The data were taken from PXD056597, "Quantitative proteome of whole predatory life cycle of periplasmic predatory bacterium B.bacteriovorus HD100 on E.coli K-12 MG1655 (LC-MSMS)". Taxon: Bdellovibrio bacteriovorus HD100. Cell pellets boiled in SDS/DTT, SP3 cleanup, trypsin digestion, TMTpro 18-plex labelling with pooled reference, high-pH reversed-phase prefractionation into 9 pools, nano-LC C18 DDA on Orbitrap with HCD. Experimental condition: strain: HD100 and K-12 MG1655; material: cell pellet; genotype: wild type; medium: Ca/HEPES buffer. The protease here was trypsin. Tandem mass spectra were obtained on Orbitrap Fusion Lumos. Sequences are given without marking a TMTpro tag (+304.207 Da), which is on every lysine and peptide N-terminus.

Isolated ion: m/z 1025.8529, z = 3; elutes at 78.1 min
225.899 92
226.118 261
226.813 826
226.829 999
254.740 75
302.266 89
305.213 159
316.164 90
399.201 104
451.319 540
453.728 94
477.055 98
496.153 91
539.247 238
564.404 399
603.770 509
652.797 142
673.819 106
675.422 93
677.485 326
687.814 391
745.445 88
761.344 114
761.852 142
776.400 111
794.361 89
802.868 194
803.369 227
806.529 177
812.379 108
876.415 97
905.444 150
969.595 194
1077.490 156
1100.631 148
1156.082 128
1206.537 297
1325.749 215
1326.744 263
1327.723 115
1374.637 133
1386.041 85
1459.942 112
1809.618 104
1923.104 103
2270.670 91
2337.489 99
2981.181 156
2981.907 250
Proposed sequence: YGHNEGDEPAFTQPQMYELIK
Match confidence: almost certain
Formula: C126[13C]14H209N29[15N]4O42S; Calculated monoisotopic mass: 3074.5305 Da; Precursor mass error: +2.1 ppm; Explained intensity: 55%; Cleavages seen: 13 of 20; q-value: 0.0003; Protein match: oxoglutarate dehydrogenase (succinyl-transferring) (sucA, Q6MJP2); Taxon: Bdellovibrio bacteriovorus
Explained peaks:
226.118 internal QP
305.213 tag ion
316.164 internal PAF
451.319 y1
539.247 b7^2
564.404 y2
603.770 b8^2
677.485 y3
687.814 b10^2
761.344 b11^2
761.852 b11^2 isotope
776.400 b4
802.868 b12-H2O^2
803.369 b12-NH3^2
806.529 y4
905.444 b5
969.595 y5
1077.490 b7
1100.631 y6
1206.537 b8
1325.749 y8
1326.744 y8 isotope
1374.637 b10